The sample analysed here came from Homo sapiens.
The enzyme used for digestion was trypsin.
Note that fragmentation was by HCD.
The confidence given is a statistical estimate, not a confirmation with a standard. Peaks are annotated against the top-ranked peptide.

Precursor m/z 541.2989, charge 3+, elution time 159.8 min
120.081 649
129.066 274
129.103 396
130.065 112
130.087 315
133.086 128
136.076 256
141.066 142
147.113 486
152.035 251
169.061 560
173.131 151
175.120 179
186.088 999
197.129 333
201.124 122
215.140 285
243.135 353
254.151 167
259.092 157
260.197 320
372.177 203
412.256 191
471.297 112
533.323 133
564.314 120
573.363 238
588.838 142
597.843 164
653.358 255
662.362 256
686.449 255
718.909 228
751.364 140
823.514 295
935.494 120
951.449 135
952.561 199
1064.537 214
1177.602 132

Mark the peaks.
129.103 → y1-H2O+
130.087 → y1-NH3+
147.113 → y1+
169.061 → b2-NH3+
186.088 → b2+
215.140 → int. IE-CO
243.135 → int. IE
259.092 → int. EE
260.197 → y2+
372.177 → int. IEE
412.256 → y7++
533.323 → y9++
573.363 → y5+
588.838 → y10-H2O++
597.843 → y10++
653.358 → y11-H2O++
662.362 → y11++
686.449 → y6+
718.909 → y12++
823.514 → y7+
952.561 → y8+

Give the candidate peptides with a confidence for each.
GQIEELEHLAEILK (0.99)

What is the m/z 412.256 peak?
mz=412.256; ion=y7++; description=the last 7 residues (HLAEILK), charge 2+

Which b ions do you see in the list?
b2.